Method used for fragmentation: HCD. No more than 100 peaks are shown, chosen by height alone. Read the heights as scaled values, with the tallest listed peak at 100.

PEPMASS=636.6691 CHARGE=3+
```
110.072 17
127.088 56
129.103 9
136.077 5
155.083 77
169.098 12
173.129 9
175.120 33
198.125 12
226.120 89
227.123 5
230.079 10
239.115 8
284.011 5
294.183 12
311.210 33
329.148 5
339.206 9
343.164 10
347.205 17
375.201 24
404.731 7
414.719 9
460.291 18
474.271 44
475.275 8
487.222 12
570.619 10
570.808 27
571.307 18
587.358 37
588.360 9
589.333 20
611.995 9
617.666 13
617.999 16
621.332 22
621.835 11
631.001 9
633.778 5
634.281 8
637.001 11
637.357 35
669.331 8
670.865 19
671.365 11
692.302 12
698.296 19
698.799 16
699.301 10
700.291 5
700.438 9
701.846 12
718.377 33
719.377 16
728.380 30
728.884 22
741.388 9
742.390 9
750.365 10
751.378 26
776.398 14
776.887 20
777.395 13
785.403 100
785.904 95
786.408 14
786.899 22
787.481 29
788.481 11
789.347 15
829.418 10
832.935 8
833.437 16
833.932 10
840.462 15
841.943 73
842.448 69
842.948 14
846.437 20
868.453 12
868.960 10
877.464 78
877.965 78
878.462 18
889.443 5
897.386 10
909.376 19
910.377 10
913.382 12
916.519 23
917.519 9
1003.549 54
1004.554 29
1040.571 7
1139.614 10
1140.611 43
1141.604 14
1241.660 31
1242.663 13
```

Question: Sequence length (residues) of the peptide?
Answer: Length: 18 residues.

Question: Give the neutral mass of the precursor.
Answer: 1906.985 Da, i.e. (m/z − 1.00728) × 3.

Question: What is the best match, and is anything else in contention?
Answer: GPALNDVTHSESLIVAER (almost certain, 99%)

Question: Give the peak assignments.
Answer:
785.403  y14^2
785.904  y14^2 iso1
226.120  b3
877.464  y16^2
877.965  y16^2 iso1
155.083  b2
841.943  y15^2
842.448  y15^2 iso1
127.088  a2
1003.549  y9
474.271  y4
1140.611  y10
587.358  y5
175.120  y1
311.210  a4
1241.660  y11
728.380  y13^2
787.481  y7
1004.554  y9 iso1
570.808  y10^2
375.201  y3
916.519  y8
728.884  y13^2 iso1
621.332  y11^2
776.887  y14-NH3^2
670.865  y12^2
878.462  y16^2 iso2
571.307  y10^2 iso1
110.072  Imm-H
617.999  y17^3 iso1
833.437  y15-NH3^2
786.408  y14^2 iso2
776.398  y14-H2O^2
842.948  y15^2 iso2
777.395  y14-NH3^2 iso1
1242.663  y11 iso1
617.666  y17^3
169.098  internal-PA
294.183  y5^2
198.125  a3
868.453  y16-H2O^2
621.835  y11^2 iso1
671.365  y12^2 iso1
788.481  y7 iso1
343.164  internal-LND
833.932  y15-NH3^2 iso1
868.960  y16-H2O^2 iso1
230.079  internal-ND
588.360  y5 iso1
339.206  b4
631.001  p-NH3^3
917.519  y8 iso1
700.438  y6
475.275  y4 iso1
239.115  internal-TH
832.935  y15-H2O^2
329.148  internal-NDV
227.123  b3 iso1